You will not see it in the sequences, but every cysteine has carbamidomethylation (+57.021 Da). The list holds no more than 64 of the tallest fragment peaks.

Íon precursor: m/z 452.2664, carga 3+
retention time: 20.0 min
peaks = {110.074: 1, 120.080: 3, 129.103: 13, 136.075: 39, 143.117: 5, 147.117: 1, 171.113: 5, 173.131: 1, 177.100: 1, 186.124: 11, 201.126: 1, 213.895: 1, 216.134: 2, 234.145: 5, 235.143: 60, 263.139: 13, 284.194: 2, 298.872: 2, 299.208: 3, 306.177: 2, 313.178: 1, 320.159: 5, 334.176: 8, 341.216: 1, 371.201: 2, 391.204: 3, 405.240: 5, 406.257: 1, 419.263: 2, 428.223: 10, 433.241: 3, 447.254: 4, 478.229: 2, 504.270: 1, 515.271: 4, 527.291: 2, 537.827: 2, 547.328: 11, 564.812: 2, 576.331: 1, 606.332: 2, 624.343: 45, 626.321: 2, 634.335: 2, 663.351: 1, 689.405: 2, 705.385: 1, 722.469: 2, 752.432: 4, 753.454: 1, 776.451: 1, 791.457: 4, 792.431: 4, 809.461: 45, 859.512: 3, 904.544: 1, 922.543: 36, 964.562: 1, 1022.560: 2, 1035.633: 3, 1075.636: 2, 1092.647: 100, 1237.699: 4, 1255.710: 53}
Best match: VYGIIGKPVGHSK, probability 0.99
Mods: none
Chemical formula: C63H103N17O16
Calculated monoisotopic mass: 1353.7769 Da
Backbone bonds with an ion: 11 of 12
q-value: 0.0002
Observed mass: 1353.777 Da
Order not fixed by the main ion series: S12-K13
Ion assignments: 129.103 -> y_1-18, 136.075 -> immonium Y, 143.117 -> int(GI-28), 171.113 -> int(GI), 177.100 -> y_3-18^2, 186.124 -> int(GK), 216.134 -> y_2-18, 234.145 -> y_2, 235.143 -> a_2, 263.139 -> b_2, 284.194 -> int(GII), 299.208 -> int(IGK), 320.159 -> b_3, 334.176 -> int(YGI), 341.216 -> int(GIIG), 371.201 -> y_3, 391.204 -> int(PVGH), 405.240 -> y_8^2, 428.223 -> y_4, 433.241 -> b_4, 527.291 -> y_5, 537.827 -> y_11-18^2, 606.332 -> y_6-18, 624.343 -> y_6, 752.432 -> y_7, 791.457 -> y_8-18, 792.431 -> y_8-17, 809.461 -> y_8, 904.544 -> y_9-18, 922.543 -> y_9, 1035.633 -> y_10, 1075.636 -> y_11-17, 1092.647 -> y_11, 1237.699 -> y_12-18, 1255.710 -> y_12

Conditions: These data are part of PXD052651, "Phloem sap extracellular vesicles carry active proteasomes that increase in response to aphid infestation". The sample was taken from Cucumis melo var. momordica. The study characterises the proteome of extracellular vesicles isolated from melon phloem sap and asks how it changes in response to aphid infestation. Vesicle samples from aphid-infested and non-infested plants were analysed; each run holds two pooled samples, with two runs per condition. Sample conditions: material: phloem sap extracellular vesicles. The protease here was trypsin. The data come from TripleTOF 5600.